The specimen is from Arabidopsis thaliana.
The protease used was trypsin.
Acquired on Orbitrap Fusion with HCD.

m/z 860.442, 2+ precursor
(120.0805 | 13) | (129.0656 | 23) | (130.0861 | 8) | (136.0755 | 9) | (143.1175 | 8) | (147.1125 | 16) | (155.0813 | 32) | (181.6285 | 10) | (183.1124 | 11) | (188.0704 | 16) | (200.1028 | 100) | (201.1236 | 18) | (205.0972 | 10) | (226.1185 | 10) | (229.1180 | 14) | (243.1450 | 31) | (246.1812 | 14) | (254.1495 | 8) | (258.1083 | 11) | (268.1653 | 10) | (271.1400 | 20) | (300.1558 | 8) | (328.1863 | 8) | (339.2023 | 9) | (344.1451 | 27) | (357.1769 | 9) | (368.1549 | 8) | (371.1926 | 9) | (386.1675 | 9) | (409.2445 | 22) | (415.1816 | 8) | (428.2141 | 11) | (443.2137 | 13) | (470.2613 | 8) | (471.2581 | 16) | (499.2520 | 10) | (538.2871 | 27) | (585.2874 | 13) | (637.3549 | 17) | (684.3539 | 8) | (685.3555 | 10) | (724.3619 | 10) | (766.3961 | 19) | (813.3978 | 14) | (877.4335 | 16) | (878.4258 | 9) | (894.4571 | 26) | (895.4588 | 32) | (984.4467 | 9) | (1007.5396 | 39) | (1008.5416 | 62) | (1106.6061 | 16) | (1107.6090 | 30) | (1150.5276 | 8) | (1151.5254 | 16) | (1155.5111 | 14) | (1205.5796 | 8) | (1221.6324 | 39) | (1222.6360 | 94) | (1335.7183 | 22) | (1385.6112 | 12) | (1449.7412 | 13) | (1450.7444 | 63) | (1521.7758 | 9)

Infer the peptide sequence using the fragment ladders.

Precursor at m/z 860.442 and 2+, hence neutral mass 1718.869 Da.

y series, reading in from the C-terminus, initial value water plus a proton (19.018):
y1 147.1125: +128.0947 = K
y2 246.1812: +99.0687 = V
y3 409.2445: +163.0633 = Y
y4 538.2871: +129.0426 = E
y5 637.3549: +99.0678 = V
y6 766.3961: +129.0412 = E
y7 894.4571: +128.0610 = Q
y8 1007.5396: +113.0825 = L/I
y9 1106.6061: +99.0665 = V
y10 1221.6324: +115.0263 = D
y12 1449.7412: +228.1088 = a gap that may be D + L/I, or E + V, or M + P (this step gives no order)
Subtracting the last y ion from MH+: 270.14 = a gap that may be N + R (this step gives no order)

Beginning at a proton (1.007), read the b ions from the N-terminus:
b? 129.0656: +128.0583 = a gap that may be Q, or A + G (this step gives no order)
b? 200.1028: +71.0372 = A
b? 271.1400: +71.0372 = A
b? 386.1675: +115.0275 = maybe D
b? 499.2520: +113.0845 = L/I

What the steps support is [gap 128.0583]AA[gap 115.0275]LDVLQEVEYVK; they leave the rest open. Each L may be isoleucine.

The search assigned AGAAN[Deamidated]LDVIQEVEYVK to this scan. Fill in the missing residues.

128.0583: AG, 128.059 by calculation
115.0275: N[Deamidated], 115.027 by calculation
Total: 1718.873 Da calculated, 1718.869 Da from the precursor.

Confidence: 0.98
Assigned peaks: b3 200.10; y8 1007.54; y10 1221.63; a4 243.15; y4 538.29; internal-N[Deamidated]LD 344.15; y7 894.46; b2 129.07; y3 409.24; b4 271.14; y6 766.40; y5 637.35; y9 1106.61; y1 147.11; y7-NH3 877.43; a6 471.26; y2 246.18; internal-N[Deamidated]LDV 443.21; y12 1449.74; internal-AAN[Deamidated] 258.11; b6 499.25; internal-QEV 357.18; internal-IQE 371.19; b5 386.17; imm Y 136.08; y1-NH3 130.09; internal-LDV 328.19; internal-AN[Deamidated]L 300.16; b5-H2O 368.15; internal-VIQE 470.26; internal-AN[Deamidated]LD 415.18